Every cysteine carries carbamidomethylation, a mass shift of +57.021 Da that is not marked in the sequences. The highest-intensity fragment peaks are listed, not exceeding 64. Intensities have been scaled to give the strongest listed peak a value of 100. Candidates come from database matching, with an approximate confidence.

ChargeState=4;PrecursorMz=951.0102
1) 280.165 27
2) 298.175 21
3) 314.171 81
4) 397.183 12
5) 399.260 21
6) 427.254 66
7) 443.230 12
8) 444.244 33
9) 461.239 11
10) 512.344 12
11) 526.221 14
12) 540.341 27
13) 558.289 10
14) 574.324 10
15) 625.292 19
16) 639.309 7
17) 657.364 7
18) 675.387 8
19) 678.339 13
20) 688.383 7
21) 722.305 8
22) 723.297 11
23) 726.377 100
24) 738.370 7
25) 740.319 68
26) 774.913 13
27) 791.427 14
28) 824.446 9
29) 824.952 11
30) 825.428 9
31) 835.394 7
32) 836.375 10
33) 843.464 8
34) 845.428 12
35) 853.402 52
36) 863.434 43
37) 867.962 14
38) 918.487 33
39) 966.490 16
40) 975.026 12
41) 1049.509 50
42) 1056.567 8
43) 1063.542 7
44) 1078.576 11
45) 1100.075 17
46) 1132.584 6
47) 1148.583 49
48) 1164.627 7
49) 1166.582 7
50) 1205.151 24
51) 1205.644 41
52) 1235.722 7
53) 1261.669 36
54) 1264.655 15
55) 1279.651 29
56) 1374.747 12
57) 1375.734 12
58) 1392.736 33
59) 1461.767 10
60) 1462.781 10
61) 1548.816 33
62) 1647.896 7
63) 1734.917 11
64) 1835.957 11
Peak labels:
280.165,PIS-H2O internal
298.175,PIS internal
314.171,b3
397.183,PNGQ internal
399.260,a4
427.254,b4
444.244,y4
461.239,PISY internal
512.344,a5
526.221,PNGQE internal
540.341,b5
558.289,y5
574.324,PISYL internal
625.292,PNGQEV internal
726.377,y7
774.913,y14++
791.427,b8-NH3
824.446,y15++
824.952,y15++ M+1
845.428,y8-H2O
863.434,y8
867.962,y16++
918.487,y17++
975.026,y18++
1049.509,y9
1056.567,y19++
1100.075,y20++
1148.583,y10
1164.627,b11
1205.151,y22++
1205.644,y22++ M+1
1261.669,y11
1279.651,b12
1374.747,y12
1392.736,b13
1548.816,y14
1647.896,y15
1734.917,y16
1835.957,y17
Possible peptides:
  AELILPNGQEVDIPISYLTSVSSLIVWHPANPAEK	99%
Calculated mass: 3800.0036 Da; Precursor mass error: +2.1 ppm; Intensity explained: 75%; Neutral mass: 3800.012 Da; Residues the ladder does not order: A1-L3, P6-V11, P14-I15, P29-A30, P32-K35

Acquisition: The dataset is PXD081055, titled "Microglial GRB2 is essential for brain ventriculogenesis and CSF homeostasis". The specimen is from Mus musculus. Recorded for this sample: material: whole brain; genotype: wild type (Grb2 fl/fl control). The proteins had been digested by trypsin. Setup: Q Exactive Plus, HCD.